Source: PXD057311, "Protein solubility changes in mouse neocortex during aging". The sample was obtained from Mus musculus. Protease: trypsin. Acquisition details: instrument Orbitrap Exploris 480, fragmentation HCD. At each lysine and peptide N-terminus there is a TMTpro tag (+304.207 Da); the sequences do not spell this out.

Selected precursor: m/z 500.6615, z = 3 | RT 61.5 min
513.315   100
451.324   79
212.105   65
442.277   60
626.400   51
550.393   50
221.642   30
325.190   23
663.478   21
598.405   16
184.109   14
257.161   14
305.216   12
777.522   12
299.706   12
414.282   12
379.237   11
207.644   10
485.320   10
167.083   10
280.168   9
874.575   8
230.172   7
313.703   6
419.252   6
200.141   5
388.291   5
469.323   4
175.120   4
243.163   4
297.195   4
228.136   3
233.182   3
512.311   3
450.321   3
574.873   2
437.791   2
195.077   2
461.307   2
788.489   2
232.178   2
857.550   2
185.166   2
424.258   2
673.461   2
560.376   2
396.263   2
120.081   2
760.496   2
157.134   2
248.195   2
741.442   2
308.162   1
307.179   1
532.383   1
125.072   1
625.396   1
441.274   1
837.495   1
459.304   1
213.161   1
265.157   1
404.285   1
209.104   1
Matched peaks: 451.324 = y1 +K, 550.393 = y2 +V, 663.478 = y3 +L, 777.522 = y4 +N, 874.575 = y5 +P, 437.791 = y5(2+), 442.277 = b1 +H, 221.642 = b1(2+), 513.315 = b2 +A, 257.161 = b2(2+), 626.400 = b3 +I, 313.703 = b3(2+), 837.495 = b5 +PN, 419.252 = b5(2+), 532.383 = y2-H2O, 760.496 = y4-NH3, 857.550 = y5-NH3, 414.282 = a1, 485.320 = a2, 598.405 = a3, 184.109 = PN-CO internal, 185.166 = LV-CO internal, 200.141 = NL-CO internal, 212.105 = PN internal, 213.161 = LV internal, 228.136 = NL internal, 325.190 = IPN internal, 424.258 = PNLV internal, 305.216 = cleaved tag
Plausible peptides: {"HAIPNLVK": 0.99}
Modifications: only the fixed ones | Monoisotopic mass: 1498.9481 Da | Precursor mass error: +9.7 ppm | Cleavages seen: 7 of 7 | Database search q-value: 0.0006 | Order not shown by the fragments: none